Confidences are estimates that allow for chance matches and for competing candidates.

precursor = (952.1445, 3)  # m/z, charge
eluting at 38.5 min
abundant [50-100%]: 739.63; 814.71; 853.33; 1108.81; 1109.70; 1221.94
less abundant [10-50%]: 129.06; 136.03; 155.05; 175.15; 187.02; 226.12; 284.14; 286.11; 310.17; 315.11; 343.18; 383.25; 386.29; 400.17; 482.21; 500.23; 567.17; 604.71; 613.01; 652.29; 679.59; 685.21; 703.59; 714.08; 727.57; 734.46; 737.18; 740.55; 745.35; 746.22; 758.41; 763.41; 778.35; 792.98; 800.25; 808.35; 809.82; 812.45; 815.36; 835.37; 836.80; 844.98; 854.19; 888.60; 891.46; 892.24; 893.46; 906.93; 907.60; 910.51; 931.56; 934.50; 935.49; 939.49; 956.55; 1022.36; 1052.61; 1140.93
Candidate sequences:
- GEVGAPGAPGGKGDSGAPGERGPPGTAGIPGAR, fairly high, 90%
Mods: none
Monoisotopic mass: 2853.4118 Da
Error: -0.0 ppm
Matched intensity: 30%
Protein: Collagen alpha-1(III) chain (Col3a1, P08121)
Protein positions: 662-694
Species: Mus musculus
Precursor neutral mass: 2853.412 Da
Order not fixed by the main ion series: G1-E2, V3-G4, P6-G7, P9-G13, G16-A17, P18-G22, P23-I29, P30-A32
Assigned peaks: 853.33 = y19^2+, 814.71 = y28^3+, 739.63 = y25^3+, 1108.81 = y25^2+, 175.15 = y1, 910.51 = y20^2+, 763.41 = y26^3+, 187.02 = b2, 400.17 = y4, 745.35 = y16^2+, 931.56 = b22^2+, 343.18 = b4, 383.25 = y4-NH3, 809.82 = y18^2+

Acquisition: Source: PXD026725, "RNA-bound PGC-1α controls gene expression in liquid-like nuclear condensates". The sample was taken from Mus musculus. The digest was prepared with trypsin. Fragments were measured at unit resolution, so match them within 0.5 m/z.